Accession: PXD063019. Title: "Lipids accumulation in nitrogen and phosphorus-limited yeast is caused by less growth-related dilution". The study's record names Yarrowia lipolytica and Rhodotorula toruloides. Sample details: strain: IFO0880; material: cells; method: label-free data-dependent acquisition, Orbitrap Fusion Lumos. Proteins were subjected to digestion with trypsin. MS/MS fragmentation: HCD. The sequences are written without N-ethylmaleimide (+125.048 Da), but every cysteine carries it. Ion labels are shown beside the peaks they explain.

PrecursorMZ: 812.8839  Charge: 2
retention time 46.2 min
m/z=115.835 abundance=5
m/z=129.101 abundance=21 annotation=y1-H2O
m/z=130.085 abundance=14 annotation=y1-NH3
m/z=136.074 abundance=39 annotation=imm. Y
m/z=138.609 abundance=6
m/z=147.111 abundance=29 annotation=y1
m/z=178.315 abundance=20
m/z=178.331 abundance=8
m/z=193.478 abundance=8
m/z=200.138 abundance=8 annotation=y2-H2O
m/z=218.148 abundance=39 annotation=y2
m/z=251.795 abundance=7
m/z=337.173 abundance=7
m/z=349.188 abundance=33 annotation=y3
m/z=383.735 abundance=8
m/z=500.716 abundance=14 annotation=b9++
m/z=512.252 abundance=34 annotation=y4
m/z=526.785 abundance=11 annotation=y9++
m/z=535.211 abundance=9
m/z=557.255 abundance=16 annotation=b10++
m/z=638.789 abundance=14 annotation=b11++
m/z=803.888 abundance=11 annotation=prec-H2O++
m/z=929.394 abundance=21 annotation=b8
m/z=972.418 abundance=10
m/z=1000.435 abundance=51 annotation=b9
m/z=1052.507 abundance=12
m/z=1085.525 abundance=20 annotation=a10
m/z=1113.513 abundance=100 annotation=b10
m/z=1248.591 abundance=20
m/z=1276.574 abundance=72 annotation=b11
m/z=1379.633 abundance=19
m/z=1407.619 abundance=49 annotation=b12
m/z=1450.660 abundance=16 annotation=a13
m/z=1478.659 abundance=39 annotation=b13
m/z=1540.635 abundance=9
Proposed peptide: (+42.01)-SAEQDRAEAIYMAK
Conf.: 99%
Chemical formula: C68H109N19O25S | Calculated mass: 1623.7563 Da | Error: -1.9 ppm | Measured neutral mass: 1623.753 Da | Order taken from the database: S1-D5, R6-E8